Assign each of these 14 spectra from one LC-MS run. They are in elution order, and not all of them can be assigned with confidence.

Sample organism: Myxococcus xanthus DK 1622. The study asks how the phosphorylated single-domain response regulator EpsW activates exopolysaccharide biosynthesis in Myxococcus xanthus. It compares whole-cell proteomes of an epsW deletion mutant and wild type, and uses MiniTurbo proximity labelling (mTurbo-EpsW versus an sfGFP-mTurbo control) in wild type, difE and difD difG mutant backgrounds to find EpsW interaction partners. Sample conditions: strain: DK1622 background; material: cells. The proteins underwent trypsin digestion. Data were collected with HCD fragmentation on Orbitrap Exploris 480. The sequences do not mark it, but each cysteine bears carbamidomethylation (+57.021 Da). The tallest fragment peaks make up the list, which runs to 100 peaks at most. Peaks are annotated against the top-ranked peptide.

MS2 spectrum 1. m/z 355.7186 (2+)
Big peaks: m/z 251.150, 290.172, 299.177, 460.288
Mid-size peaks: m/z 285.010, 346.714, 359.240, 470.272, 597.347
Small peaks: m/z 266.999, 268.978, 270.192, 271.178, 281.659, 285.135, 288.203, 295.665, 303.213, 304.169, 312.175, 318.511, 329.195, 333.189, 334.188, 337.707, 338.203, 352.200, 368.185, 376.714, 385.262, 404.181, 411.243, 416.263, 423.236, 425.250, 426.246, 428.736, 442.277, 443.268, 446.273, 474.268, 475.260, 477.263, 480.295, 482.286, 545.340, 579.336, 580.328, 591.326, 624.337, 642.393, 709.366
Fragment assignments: nothing assigned
Suggested sequence: none found

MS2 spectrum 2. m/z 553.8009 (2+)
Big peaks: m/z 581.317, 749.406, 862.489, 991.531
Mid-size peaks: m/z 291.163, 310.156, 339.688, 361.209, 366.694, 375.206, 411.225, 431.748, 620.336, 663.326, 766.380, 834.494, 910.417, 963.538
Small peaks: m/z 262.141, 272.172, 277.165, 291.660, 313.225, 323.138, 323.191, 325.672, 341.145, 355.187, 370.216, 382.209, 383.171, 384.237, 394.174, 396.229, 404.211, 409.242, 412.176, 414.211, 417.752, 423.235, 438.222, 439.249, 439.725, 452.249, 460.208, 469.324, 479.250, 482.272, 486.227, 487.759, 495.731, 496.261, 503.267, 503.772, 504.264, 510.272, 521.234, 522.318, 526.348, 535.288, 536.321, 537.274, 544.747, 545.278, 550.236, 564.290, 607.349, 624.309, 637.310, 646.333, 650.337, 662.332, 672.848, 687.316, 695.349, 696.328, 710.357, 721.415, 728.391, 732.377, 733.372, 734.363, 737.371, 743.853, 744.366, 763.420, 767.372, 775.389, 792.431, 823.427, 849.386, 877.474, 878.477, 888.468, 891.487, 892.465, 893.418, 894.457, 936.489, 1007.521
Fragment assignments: 537.274 (y4), 624.309 (y5), 695.349 (y6), 766.380 (y7), 936.489 (y9), 1007.521 (y10), 504.264 (y10++)
Suggested sequence: VAGIAASYQAR
P(correct): 0.70
Other candidates: none of these (0.30)

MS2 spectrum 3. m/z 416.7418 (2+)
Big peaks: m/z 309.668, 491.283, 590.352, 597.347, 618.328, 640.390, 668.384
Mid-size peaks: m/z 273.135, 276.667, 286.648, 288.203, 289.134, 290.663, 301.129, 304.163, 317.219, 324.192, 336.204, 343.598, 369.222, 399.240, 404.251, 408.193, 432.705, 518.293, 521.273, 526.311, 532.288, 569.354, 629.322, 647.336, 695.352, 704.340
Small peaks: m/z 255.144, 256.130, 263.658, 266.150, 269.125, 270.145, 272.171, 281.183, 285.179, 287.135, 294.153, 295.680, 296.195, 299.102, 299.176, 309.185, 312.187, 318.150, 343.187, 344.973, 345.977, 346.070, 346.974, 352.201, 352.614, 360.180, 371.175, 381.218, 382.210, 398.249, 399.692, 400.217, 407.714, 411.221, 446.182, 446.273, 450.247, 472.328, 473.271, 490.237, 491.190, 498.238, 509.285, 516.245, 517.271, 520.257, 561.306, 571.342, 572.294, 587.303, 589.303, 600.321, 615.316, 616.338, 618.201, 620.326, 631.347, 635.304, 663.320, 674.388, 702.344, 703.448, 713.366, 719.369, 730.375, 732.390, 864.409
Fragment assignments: 317.219 (y3), 404.251 (y4), 491.283 (y5), 590.352 (y6), 295.680 (y6++), 473.271 (y5-H2O), 324.192 (b3-H2O), 411.221 (b4-H2O)
Suggested sequence: ELVSSLGK
P(correct): 0.85
Other candidates: none of these (0.15)
Error: -1.4 ppm; Share of listed intensity explained: 20%; Protein: Caib/baif family protein (MXAN_1990, Q1DAU9); Position in protein: 26-33; Residues whose order the peaks leave open: E1-L2, L6-K8

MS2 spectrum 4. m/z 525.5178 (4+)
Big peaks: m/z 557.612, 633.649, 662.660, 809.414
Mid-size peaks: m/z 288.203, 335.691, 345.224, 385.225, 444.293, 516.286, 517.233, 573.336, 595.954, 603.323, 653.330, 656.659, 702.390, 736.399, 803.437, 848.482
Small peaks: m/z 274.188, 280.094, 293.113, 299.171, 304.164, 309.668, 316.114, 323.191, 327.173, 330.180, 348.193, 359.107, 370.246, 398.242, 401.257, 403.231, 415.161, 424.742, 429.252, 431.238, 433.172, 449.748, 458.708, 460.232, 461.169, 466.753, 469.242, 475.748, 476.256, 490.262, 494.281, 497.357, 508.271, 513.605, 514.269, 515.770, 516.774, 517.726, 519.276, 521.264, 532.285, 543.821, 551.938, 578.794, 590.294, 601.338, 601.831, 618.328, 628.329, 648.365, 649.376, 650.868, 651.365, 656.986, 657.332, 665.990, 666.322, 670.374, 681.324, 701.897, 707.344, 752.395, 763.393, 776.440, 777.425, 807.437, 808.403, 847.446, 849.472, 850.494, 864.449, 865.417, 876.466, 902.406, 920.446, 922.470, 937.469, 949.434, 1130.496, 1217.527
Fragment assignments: 670.374 (y6), 335.691 (y6++), 385.225 (y7++), 449.748 (y8++), 514.269 (y9++), 578.794 (y10++), 707.344 (y12++), 557.612 (y14+++), 595.954 (y15+++), 633.649 (y16+++), 662.660 (y17+++), 327.173 (y6-NH3++), 521.264 (precursor-NH3++++)
Suggested sequence: LSLDTRQEEEEVPGANRR
P(correct): 0.90
Error: +0.8 ppm; Share of listed intensity explained: 37%; Protein: DNA 3'-5' helicase (MXAN_1992, Q1DAU6); Position in protein: 537-554; Residues whose order the peaks leave open: T5-R6, Q7-E8, P13-R18
Apparently also in the isolation window: EDAYEVAVR (2+, m/z 526.26): 274.188 (y2), 316.114 (b3), 345.224 (y3), 444.293 (y4), 573.336 (y5), 736.399 (y6), 807.437 (y7), 922.470 (y8)

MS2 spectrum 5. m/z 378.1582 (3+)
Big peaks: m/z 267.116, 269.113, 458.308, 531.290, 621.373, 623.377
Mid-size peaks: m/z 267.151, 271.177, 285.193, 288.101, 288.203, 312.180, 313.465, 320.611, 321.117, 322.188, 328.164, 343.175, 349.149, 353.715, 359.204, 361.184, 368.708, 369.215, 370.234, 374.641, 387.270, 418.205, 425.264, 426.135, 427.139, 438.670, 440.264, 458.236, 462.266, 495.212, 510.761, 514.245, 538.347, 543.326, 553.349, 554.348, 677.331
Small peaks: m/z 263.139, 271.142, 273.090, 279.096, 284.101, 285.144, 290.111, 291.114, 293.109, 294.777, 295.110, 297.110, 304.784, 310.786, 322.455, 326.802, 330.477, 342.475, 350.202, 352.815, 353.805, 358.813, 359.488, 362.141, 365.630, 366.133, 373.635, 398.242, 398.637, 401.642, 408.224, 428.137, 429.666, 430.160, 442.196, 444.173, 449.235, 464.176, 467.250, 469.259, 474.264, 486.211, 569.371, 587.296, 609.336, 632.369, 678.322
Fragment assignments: nothing assigned
Suggested sequence: unidentified

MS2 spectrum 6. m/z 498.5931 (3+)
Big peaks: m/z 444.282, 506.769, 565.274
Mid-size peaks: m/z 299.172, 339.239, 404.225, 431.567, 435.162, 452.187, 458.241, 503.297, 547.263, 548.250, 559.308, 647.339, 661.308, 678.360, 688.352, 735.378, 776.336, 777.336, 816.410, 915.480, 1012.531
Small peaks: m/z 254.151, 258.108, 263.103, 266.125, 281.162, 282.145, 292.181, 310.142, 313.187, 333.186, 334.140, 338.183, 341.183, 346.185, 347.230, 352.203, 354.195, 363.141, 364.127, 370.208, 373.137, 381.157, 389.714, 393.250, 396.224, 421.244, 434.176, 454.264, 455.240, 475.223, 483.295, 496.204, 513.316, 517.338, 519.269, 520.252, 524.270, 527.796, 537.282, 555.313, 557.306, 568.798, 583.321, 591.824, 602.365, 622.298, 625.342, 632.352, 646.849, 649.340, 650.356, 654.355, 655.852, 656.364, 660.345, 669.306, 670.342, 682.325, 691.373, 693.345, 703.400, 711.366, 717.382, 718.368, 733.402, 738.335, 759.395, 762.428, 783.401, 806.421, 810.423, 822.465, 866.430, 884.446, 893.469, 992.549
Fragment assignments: nothing assigned
Suggested sequence: no reliable match
Part of the spectrum fits: ALQGLPPDADELKK (3+, m/z 498.94): 313.187 (b3), 370.208 (b4), 483.295 (b5), 517.338 (y4), 703.400 (y6), 915.480 (y8), 1012.531 (y9)

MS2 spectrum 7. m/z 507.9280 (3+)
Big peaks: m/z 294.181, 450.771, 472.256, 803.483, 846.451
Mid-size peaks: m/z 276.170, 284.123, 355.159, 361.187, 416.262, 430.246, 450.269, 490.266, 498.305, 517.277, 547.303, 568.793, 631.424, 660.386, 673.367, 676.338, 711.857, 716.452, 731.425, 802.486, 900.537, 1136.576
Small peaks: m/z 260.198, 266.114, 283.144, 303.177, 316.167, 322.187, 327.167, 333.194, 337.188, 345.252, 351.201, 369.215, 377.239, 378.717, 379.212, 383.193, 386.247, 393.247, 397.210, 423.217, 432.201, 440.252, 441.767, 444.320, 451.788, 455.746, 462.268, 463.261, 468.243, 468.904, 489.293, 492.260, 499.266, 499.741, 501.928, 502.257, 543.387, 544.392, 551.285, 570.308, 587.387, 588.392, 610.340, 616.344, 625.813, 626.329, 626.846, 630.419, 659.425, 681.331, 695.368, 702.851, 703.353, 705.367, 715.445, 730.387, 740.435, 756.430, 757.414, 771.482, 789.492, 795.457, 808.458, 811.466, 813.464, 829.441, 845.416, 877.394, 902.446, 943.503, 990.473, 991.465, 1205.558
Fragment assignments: 260.198 (y2), 795.457 (y6), 455.746 (y7++), 1136.576 (y9), 568.793 (y9++), 625.813 (y10++), 676.338 (y11++), 711.857 (y12++), 702.851 (y12-H2O++), 501.928 (precursor-H2O+++), 502.257 (precursor-NH3+++), 703.353 (y12-H2O++ isotope)
Suggested sequence: VATNPEDRFTMLK
P(correct): 0.90
Error: -2.3 ppm; Share of listed intensity explained: 12%; Protein: Tetratricopeptide repeat protein (MXAN_4870, Q1D2U5); Position in protein: 359-371; Residues whose order the peaks leave open: P5-E6, R8-M11, L12-K13
Apparently also in the isolation window: APDALMLQR (2+, m/z 507.77): 284.123 (b3), 303.177 (y2), 355.159 (b4), 416.262 (y3), 468.243 (b5), 547.303 (y4), 660.386 (y5), 731.425 (y6), 846.451 (y7), 943.503 (y8)

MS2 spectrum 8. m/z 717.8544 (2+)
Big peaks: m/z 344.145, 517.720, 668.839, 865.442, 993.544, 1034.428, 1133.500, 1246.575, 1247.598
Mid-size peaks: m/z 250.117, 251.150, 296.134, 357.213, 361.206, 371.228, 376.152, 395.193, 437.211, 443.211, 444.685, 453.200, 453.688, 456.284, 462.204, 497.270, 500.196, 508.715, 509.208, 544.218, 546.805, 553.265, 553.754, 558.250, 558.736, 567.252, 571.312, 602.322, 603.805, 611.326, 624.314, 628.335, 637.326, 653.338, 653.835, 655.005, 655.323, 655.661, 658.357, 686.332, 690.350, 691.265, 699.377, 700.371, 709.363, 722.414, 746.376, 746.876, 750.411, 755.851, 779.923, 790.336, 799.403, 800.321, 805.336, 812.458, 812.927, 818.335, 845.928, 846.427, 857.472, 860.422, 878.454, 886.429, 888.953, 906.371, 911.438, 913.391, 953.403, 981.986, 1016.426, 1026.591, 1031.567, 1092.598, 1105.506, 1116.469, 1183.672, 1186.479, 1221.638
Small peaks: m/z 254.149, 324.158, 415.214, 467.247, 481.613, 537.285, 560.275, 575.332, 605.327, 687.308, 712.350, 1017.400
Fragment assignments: nothing assigned
Suggested sequence: no reliable match

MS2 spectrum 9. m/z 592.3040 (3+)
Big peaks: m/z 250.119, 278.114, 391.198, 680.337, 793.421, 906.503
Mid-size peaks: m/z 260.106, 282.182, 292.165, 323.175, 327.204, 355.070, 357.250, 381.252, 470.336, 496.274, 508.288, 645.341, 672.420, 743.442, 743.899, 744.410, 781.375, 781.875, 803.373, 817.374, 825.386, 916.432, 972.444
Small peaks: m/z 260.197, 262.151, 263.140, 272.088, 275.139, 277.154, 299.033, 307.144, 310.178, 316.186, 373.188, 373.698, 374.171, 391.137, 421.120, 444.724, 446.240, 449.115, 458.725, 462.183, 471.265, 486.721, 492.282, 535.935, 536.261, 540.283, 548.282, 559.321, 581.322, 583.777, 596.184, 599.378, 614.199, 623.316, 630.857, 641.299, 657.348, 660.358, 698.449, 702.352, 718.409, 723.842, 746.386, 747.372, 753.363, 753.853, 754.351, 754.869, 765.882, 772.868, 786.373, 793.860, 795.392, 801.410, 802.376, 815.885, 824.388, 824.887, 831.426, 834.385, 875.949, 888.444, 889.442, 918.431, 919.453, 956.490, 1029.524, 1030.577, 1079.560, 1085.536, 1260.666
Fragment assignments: nothing assigned
Suggested sequence: no confident match

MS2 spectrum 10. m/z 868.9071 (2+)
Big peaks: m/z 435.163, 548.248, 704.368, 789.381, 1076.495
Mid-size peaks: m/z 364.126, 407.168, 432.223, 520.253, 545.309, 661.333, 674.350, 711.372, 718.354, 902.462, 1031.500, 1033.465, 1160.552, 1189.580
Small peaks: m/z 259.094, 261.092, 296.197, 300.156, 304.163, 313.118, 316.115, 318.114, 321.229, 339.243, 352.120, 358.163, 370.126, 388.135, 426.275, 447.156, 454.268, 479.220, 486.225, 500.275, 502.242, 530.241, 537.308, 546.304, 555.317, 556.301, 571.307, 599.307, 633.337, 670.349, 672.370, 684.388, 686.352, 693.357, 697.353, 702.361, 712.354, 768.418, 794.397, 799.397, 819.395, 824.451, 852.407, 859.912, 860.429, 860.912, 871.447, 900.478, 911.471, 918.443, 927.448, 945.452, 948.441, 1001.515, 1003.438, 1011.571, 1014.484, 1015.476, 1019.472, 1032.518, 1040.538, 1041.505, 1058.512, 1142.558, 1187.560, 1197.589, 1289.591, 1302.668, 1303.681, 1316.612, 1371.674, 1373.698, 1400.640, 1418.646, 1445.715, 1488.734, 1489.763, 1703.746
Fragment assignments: nothing assigned
Suggested sequence: no confident match
Part of the spectrum fits: AIKEELGEMGEEEEELDELQER (3+, m/z 869.07): 304.163 (y2), 432.223 (y3), 571.307 (b5), 674.350 (y5), 684.388 (b6), 902.462 (y7), 1031.500 (y8), 1058.512 (b10), 1187.560 (b11), 1289.591 (y10), 1316.612 (b12)

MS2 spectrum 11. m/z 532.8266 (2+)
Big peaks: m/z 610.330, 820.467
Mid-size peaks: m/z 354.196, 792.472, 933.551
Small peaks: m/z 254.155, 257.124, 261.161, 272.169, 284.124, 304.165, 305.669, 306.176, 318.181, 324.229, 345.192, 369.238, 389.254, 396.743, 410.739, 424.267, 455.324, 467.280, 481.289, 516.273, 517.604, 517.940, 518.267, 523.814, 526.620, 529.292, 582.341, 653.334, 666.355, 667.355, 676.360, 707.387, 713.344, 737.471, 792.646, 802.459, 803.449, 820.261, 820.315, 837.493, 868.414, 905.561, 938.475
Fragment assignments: nothing assigned
Suggested sequence: unidentified

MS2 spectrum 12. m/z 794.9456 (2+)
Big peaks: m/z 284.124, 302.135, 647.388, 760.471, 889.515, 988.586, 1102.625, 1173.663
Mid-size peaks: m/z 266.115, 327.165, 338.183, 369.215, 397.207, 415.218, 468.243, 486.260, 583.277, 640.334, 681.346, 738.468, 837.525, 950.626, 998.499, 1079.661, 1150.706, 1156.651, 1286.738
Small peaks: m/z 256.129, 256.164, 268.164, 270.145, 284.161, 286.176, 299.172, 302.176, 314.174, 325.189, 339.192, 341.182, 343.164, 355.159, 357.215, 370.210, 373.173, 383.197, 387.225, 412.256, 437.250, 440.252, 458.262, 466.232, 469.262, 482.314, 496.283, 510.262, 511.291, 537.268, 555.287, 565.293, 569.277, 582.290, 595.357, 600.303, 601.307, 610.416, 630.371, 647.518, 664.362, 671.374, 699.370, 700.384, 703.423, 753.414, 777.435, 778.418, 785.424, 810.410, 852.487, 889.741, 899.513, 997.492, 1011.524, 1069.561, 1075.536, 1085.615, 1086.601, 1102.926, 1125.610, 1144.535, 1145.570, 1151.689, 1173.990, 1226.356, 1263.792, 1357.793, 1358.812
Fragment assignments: nothing assigned
Suggested sequence: unidentified
Part of the spectrum fits: ETALANVELPLVYR (2+, m/z 794.44): 302.135 (b3), 338.183 (y2), 415.218 (b4), 437.250 (y3), 486.260 (b5), 600.303 (b6), 647.388 (y5), 699.370 (b7), 760.471 (y6), 889.515 (y7), 988.586 (y8), 1102.625 (y9), 1173.663 (y10), 1357.793 (y12)

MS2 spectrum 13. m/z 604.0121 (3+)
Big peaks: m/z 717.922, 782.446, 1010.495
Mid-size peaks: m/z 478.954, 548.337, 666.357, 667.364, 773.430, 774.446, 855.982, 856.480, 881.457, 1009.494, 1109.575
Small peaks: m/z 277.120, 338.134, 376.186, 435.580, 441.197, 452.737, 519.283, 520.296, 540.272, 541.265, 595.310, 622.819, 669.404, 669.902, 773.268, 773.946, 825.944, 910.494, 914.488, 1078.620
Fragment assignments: nothing assigned
Suggested sequence: unassigned

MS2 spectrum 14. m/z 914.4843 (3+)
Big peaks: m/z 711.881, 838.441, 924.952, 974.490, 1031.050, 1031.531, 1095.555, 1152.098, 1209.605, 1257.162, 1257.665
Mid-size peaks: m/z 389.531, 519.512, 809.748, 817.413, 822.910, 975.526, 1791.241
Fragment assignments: nothing assigned
Suggested sequence: unidentified